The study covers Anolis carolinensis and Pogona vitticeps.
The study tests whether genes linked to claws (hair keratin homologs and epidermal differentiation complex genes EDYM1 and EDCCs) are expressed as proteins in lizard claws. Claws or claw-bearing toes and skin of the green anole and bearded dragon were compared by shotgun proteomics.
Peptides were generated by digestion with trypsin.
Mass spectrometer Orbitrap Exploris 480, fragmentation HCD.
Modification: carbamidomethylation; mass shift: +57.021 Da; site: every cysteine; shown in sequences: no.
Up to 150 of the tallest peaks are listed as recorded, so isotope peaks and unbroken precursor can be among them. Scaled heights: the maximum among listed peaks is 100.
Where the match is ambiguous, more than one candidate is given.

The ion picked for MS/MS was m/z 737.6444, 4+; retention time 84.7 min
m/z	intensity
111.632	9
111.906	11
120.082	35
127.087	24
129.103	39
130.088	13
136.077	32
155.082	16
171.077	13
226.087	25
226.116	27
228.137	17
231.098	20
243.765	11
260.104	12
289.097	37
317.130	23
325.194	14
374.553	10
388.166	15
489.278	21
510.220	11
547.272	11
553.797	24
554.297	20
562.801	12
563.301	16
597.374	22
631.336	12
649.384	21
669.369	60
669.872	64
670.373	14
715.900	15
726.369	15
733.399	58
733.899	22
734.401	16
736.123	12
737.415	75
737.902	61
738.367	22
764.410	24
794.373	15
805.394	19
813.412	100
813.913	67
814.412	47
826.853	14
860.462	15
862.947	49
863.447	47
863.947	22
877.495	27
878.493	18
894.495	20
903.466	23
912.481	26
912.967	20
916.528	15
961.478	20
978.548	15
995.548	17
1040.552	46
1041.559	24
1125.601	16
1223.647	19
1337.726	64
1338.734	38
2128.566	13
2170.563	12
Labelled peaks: 649.384 -> y5+, 325.194 -> y5++, 764.410 -> y6+ +D, 877.495 -> y7+ +L, 1040.552 -> y8+ +Y, 1337.726 -> y11+ +PSI, 669.369 -> y11++, 733.399 -> y13++ +GA, 813.412 -> y14++ +C, 862.947 -> y15++ +V, 912.481 -> y16++ +V, 228.137 -> b2+ +LN, 597.374 -> b6+, 894.495 -> b9+ +PAE, 995.548 -> b10+ +T, 562.801 -> b11++ +E, 1223.647 -> b12+ +V, 129.103 -> y1-H2O+, 130.088 -> y1-NH3+, 860.462 -> y7-NH3+, 903.466 -> y16-H2O++, 978.548 -> b10-NH3+, 489.278 -> b10-H2O++, 553.797 -> b11-H2O++, 231.098 -> internal-ET, 289.097 -> internal-CGA, 317.130 -> internal-VCG, 388.166 -> internal-VCGA, 120.082 -> imm. F, 136.077 -> imm. Y, 554.297 -> b11-H2O++ 13C, 563.301 -> b11++ 13C, 669.872 -> y11++ 13C, 670.373 -> y11++ 13C2, 733.899 -> y13++ 13C, 734.401 -> y13++ 13C2, 813.913 -> y14++ 13C, 814.412 -> y14++ 13C2, 863.447 -> y15++ 13C, 863.947 -> y15++ 13C2, 878.493 -> y7+ 13C, 1041.559 -> y8+ 13C, 1338.734 -> y11+ 13C
Best candidate: LNGAKIPAETEVVCGAPSIYLDFARQK
Posterior probability: 0.99
Modified residues: only the fixed ones
Species: Pogona vitticeps
Observed mass: 2946.548 Da
Order taken from the database: L1-N2, G3-I6, P7-E9, G15-A16, P17-I19, F23-K27